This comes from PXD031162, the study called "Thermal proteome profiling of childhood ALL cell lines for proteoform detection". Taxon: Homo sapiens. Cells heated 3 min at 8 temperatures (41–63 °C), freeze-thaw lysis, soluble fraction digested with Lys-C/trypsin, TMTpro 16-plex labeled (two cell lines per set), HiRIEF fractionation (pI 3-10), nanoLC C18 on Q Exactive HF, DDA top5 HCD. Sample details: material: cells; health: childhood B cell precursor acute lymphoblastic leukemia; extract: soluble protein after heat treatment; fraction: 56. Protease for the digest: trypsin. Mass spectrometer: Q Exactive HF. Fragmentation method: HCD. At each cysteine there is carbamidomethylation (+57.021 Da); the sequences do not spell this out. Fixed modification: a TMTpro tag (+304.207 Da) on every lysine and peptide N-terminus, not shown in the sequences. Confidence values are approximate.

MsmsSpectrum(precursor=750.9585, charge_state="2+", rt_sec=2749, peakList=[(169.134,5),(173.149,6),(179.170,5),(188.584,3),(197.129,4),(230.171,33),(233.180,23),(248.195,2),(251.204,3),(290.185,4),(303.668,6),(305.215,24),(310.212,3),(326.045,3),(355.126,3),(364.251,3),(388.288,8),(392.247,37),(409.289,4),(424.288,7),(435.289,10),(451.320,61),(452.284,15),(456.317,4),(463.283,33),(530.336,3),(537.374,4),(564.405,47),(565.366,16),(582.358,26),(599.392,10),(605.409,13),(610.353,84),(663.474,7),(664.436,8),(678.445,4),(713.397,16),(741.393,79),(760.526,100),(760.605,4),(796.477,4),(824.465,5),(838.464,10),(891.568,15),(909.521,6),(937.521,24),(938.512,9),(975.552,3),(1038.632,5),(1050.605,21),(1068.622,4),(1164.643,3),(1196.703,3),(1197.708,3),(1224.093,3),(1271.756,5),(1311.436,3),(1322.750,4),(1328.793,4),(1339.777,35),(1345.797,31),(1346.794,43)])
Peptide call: SAFMPVLK, almost certain
Mods: only the fixed ones; Monoisotopic mass: 1499.9031 Da; Intensity explained: 62%; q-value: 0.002; Source protein: Protein transport protein Sec31A (SEC31A, O94979); Residues: 1202-1209; Organism: Homo sapiens; Neutral mass: 1499.902 Da; Specificity: one end was not made by the enzyme; Stretches of unproven order: none
Peaks accounted for:
int PV-28: 169.134
int PV: 197.129
whole tag: 305.215
int PVL: 310.212
a1: 364.251
b1: 392.247
a2: 435.289
y1: 451.320
b2: 463.283
y2: 564.405
a3: 582.358
b3: 610.353
y3: 663.474
a4: 713.397
b4: 741.393
y4: 760.526
y5: 891.568
a6: 909.521
b6: 937.521
y6: 1038.632
b7: 1050.605